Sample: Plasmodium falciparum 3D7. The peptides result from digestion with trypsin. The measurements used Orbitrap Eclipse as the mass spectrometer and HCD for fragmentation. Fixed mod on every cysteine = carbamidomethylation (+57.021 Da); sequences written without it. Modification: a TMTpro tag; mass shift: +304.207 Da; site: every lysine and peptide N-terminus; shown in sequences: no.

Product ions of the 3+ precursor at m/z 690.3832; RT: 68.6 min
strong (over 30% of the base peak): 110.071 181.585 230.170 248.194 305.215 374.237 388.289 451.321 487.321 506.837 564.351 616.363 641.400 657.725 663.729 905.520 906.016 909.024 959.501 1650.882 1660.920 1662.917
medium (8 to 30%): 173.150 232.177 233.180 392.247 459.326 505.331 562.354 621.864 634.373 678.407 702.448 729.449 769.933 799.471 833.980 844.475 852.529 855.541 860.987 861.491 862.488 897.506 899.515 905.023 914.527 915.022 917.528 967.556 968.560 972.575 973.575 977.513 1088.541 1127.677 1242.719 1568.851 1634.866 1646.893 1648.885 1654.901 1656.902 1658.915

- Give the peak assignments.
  {"tag ion": 305.215, "y1": 451.321, "b2-H3PO4": 487.321, "y3++": 506.837, "y4++": 564.351, "b3-H3PO4": 616.363, "y5++": 621.864, "parent-H3PO4+++": 657.725, "y6++": 678.407, "b4-H3PO4": 729.449, "y8++": 799.471, "b5-H3PO4": 844.475, "b6-H3PO4": 959.501, "b7-H3PO4": 1088.541, "y5": 1242.719}

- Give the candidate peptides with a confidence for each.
  1) S[Phospho]IEIDDEKK, probability 99%

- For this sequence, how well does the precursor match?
  Theoretical m/z = 690.3831, thus error = +0.1 ppm.